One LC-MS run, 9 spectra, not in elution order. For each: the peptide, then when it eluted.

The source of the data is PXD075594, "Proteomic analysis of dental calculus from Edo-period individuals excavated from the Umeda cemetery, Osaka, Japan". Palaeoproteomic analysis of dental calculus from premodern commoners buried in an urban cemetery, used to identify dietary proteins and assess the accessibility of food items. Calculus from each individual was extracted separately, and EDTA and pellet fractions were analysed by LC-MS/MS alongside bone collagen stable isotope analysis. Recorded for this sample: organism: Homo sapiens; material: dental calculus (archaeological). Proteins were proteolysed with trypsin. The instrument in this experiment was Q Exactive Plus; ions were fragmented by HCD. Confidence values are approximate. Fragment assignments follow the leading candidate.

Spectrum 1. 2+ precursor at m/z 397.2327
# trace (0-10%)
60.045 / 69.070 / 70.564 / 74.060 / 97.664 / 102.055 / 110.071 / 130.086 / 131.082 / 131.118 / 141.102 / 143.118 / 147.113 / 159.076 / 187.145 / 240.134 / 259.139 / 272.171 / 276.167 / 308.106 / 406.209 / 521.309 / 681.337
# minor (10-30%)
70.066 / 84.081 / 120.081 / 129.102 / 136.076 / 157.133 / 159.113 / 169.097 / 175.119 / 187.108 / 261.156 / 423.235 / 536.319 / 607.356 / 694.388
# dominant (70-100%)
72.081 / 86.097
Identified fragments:
imm V	72.081
imm L/I	86.097
y6	694.388
y5	607.356
imm F	120.081
a2	159.113
b2	187.108
y3	423.235
y1	175.119
y4	536.319
b2-H2O	169.097
b3-H2O	240.134
y2-NH3	259.139
y2	276.167
imm T	74.060
y3-NH3	406.209
internal SA-CO	131.082
internal SA	159.076
imm S	60.045
Peptide: VSALFTR, probability 99%
tR = 51.8 min

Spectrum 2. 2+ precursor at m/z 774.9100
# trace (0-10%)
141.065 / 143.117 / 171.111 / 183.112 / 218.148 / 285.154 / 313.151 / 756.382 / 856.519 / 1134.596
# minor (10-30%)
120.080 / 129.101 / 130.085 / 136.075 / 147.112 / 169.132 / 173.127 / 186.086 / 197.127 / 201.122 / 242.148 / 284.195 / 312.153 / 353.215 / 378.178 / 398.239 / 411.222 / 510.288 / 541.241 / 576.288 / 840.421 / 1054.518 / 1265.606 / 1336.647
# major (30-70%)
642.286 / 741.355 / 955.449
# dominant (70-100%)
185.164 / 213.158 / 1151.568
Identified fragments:
a2	185.164
b2	213.158
y10	1151.568
y8	955.449
y5	642.286
y6	741.355
internal PV-CO	169.132
y10++	576.288
y3	378.178
b3	284.195
y7	840.421
internal PVD	312.153
y4	541.241
imm Y	136.075
y1-H2O	129.101
internal PV	197.127
y12	1336.647
internal AN	186.086
y1	147.112
y9	1054.518
internal PVDV	411.222
y2-NH3	201.122
y11	1265.606
y1-NH3	130.085
internal PVDVV	510.288
b4	398.239
internal VAN	285.154
internal VA	171.111
y2	218.148
internal VA-CO	143.117
Peptide: LVANPVDVVTYC[Carbamidomethyl]AK, probability 99%
tR = 92.4 min

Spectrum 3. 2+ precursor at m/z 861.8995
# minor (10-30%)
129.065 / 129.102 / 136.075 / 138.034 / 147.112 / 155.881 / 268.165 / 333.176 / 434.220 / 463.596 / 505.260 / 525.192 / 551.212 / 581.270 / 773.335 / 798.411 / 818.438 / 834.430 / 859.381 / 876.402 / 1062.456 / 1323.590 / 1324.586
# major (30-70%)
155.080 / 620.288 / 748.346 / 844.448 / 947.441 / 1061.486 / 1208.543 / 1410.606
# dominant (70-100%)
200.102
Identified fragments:
b3	200.102
y13	1410.606
y10	1061.486
y7	748.346
y11	1208.543
y9	947.441
y6	620.288
y1	147.112
y1-H2O	129.102
y5	505.260
b2	129.065
y3	333.176
y8-NH3	859.381
y12 isotope	1324.586
y8	876.402
y12	1323.590
y4	434.220
Peptide: GAALSDFNAQQDATADK, probability 99%
tR = 57.5 min

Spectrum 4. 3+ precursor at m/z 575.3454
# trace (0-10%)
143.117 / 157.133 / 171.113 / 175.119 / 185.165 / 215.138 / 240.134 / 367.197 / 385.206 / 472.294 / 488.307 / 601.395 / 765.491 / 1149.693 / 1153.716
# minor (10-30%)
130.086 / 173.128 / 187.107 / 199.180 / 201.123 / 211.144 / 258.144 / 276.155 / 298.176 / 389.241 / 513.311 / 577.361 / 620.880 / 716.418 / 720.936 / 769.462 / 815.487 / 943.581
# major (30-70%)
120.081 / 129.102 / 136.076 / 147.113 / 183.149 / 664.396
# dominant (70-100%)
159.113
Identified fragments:
a2	159.113
y1-H2O	129.102
internal PL-CO	183.149
y1	147.113
y12++	664.396
internal PL	211.144
y14++	769.462
y10++	577.361
y14+++	513.311
y13++	720.936
b2	187.107
y7	815.487
y1-NH3	130.086
y6	716.418
y2-H2O	258.144
y2	276.155
y3	389.241
internal LS	201.123
internal LS-CO	173.128
internal PLS	298.176
y8	943.581
y11++	620.880
y10	1153.716
y5	601.395
internal PLSS	385.206
y8++	472.294
y4	488.307
Peptide: SVPLSSPLKVDLVLEK, probability 99%
tR = 105.4 min

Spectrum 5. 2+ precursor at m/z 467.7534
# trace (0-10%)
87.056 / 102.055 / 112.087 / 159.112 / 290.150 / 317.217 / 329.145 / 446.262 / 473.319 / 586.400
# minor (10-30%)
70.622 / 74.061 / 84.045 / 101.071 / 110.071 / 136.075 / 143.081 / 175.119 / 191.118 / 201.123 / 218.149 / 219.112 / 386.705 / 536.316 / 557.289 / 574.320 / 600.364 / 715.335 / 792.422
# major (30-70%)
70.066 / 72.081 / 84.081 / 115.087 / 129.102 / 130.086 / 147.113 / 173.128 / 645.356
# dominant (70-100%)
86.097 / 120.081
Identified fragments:
imm F	120.081
imm V	72.081
y1-H2O	129.102
imm K-NH3	84.081
a2	115.087
y1	147.113
y6	645.356
y1-NH3	130.086
b2	143.081
internal AF-CO	191.118
y5	574.320
y7	792.422
internal AF	219.112
imm Q	101.071
y2-NH3	201.123
imm E-H2O	84.045
y2	218.149
y5-NH3	557.289
imm E	102.055
internal AQE	329.145
b3	290.150
y3	317.217
y4	446.262
Peptide: AAFAQEVAK, probability 99%
tR = 36.6 min

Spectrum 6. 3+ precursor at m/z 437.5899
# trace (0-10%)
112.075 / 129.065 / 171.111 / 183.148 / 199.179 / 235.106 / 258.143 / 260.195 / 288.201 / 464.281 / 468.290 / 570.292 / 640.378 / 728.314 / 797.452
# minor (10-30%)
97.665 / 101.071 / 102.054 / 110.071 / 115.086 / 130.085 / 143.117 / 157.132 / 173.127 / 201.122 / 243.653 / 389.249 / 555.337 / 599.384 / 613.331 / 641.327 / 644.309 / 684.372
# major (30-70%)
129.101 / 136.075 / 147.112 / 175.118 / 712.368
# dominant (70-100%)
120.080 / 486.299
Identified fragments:
y4	486.299
b7	712.368
y1	175.118
y4++	243.653
b6	641.327
imm Q	101.071
y5	599.384
a7	684.372
y3	389.249
b5	570.292
y4-H2O	468.290
y2	288.201
Peptide: DGRIQAALPTLR, probability 99%
tR = 81.2 min

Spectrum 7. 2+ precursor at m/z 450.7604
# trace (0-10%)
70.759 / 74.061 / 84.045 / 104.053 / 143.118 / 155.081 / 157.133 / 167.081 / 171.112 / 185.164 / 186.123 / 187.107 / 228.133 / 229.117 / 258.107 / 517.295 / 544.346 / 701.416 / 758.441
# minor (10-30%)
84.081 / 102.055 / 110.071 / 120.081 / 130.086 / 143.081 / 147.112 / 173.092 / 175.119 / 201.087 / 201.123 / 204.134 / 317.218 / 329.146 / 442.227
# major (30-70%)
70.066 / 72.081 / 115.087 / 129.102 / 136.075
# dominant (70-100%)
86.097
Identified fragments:
imm L/I	86.097
imm V	72.081
a2	115.087
y1-H2O	129.102
imm K-NH3	84.081
y1	147.112
b2	143.081
y2	204.134
y1-NH3	130.086
y3	317.218
internal N[Deamidated]VN	329.146
internal N[Deamidated]VNL	442.227
y7	758.441
y2-NH3	187.107
b3	258.107
internal IG-CO	143.118
y2-H2O	186.123
y5	544.346
internal NL	228.133
internal IG	171.112
Peptide: AAN[Deamidated]VNLIGK, probability 99%
tR = 49.5 min

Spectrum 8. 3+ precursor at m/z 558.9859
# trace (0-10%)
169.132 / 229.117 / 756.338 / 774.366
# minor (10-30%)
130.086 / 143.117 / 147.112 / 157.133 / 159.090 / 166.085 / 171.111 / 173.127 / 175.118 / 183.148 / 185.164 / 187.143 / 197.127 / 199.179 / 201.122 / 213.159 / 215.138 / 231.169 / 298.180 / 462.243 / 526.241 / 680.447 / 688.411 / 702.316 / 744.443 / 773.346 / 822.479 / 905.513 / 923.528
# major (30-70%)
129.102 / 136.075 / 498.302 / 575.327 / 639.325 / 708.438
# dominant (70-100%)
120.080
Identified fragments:
imm F	120.080
y5-CH4SO	575.327
y5	639.325
b4	498.302
b6	708.438
y4	526.241
y4-CH4SO	462.243
b8-H2O	905.513
b7	822.479
y1	175.118
b5++	298.180
b8	923.528
a6	680.447
y6-CH4SO	688.411
Peptide: IREVPLNTIIFM[Oxidation]GR, probability 99%
tR = 99.6 min

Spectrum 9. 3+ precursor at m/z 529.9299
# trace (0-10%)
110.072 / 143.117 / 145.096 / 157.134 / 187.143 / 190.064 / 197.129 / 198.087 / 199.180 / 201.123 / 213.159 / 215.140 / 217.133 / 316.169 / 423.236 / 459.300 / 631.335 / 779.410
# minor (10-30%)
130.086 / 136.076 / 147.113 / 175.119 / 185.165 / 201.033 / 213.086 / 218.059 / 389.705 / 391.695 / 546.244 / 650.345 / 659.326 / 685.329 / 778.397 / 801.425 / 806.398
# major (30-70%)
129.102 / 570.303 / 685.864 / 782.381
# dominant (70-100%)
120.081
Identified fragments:
imm F	120.081
y4	570.303
y11++	685.864
y6	782.381
y5	685.329
y1	175.119
b5	546.244
b6	659.326
b2	218.059
a7	778.397
internal PD	213.086
b7	806.398
y6++	391.695
y10++	650.345
y3	423.236
a6	631.335
a2	190.064
Peptide: GC[Carbamidomethyl]ATRLFPDFFTR, probability 99%
tR = 105.7 min